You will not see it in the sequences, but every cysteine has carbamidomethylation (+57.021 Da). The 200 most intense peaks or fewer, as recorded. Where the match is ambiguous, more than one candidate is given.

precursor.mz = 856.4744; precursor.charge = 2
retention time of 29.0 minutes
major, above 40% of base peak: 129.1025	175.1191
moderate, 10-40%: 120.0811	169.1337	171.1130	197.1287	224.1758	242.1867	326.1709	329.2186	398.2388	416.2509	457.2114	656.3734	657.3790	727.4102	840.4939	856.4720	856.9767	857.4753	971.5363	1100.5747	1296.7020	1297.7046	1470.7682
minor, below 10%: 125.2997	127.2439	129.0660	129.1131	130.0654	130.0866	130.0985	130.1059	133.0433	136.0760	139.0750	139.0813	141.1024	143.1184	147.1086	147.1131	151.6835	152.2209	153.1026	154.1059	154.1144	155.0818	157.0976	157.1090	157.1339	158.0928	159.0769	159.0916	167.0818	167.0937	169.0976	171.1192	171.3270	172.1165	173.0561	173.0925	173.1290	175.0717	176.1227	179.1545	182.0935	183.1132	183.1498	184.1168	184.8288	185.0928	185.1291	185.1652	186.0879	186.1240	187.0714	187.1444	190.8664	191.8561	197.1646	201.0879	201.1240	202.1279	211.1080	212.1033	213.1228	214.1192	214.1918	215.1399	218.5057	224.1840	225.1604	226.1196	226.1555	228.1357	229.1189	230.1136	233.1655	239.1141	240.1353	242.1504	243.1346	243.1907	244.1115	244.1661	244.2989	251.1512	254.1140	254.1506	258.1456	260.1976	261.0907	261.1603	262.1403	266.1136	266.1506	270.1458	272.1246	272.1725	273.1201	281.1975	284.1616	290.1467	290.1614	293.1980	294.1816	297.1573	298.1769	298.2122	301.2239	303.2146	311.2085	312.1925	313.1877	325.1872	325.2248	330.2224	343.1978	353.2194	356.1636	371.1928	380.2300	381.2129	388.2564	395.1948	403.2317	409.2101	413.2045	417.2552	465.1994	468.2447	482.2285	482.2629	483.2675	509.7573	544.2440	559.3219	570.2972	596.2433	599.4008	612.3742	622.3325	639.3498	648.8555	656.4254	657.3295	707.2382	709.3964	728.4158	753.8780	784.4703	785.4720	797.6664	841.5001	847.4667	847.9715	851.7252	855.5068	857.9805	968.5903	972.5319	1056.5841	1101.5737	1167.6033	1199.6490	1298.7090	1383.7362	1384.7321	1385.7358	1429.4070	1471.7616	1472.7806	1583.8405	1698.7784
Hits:
1. KLSSPVEMIAPGVIDR (confidence 99%)
Theoretical neutral mass: 1710.9338 Da
Precursor mass error: +0.2 ppm
Explained intensity: 73%
Backbone bonds with an ion: 14 of 15
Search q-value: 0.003
Protein: ATP synthase subunit alpha (atpA, A0A191W7I8)
Residues: 124-139
Species: Vibrio anguillarum
Measured neutral mass: 1710.934 Da
Cleavage: one end was not made by the enzyme
Residues whose order the peaks leave open: G12-V13
Fragment ions:
129.1025 internal GV-CO
175.1191 y1
656.3734 y6
856.9767 precursor++ M+1
856.4720 precursor++
727.4102 y7
169.1337 internal PV-CO
326.1709 internal PVE
1296.7020 y12
857.4753 precursor++ M+2
224.1758 b2-H2O
1297.7046 y12 M+1
242.1867 b2
197.1287 internal PV
971.5363 y9
416.2509 b4
840.4939 y8
1470.7682 y14
398.2388 b4-H2O
1100.5747 y10
657.3790 y6 M+1
329.2186 b3
457.2114 internal PVEM
728.4158 y7 M+1
972.5319 y9 M+1
1101.5737 y10 M+1
1471.7616 y14 M+1
290.1467 y2
388.2564 a4
284.1616 internal SPV
413.2045 internal SPVE
857.9805 precursor++ M+3
225.1604 b2-NH3
229.1189 internal VE
482.2629 internal PGVID
266.1506 internal SPV-H2O
254.1506 internal PGV
1298.7090 y12 M+2
1384.7321 y13 M+1
841.5001 y8 M+1
201.1240 internal LS
214.1918 a2
1383.7362 y13
612.3742 b6
183.1132 internal LS-H2O
570.2972 internal PVEMI
155.0818 internal PG
1056.5841 b10
559.3219 y5
157.0976 internal GV
1583.8405 y15
226.1196 internal APG
158.0928 y1-NH3
648.8555 y12++
847.9715 precursor-NH3++
185.0928 internal SP
273.1201 y2-NH3
1385.7358 y13 M+2
301.2239 a3
639.3498 y6-NH3
141.1024 internal AP-CO
261.0907 internal EM
176.1227 y1 M+1
371.1928 internal SSPV
169.0976 internal AP
330.2224 b3 M+1
1199.6490 y11
325.1872 internal APGV
185.1291 internal IA
403.2317 y3
254.1140 internal SSP-H2O
167.0818 internal SP-H2O
157.1339 internal IA-CO
243.1907 b2 M+1
272.1246 internal SSP
312.1925 b3-NH3
483.2675 internal PGVID M+1
847.4667 precursor-H2O++
709.3964 y7-H2O
417.2552 b4 M+1
173.1290 internal LS-CO
311.2085 b3-H2O
211.1080 internal VE-H2O
157.1090 y1-H2O
175.0717 internal SS
202.1279 internal LS M+1
129.1131 Imm-R

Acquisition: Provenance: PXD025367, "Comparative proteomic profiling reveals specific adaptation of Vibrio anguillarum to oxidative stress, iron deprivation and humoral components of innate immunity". The analysed material came from Vibrio anguillarum. Protease used: trypsin. The fragmentation method was HCD, and the measurements were made on Q Exactive.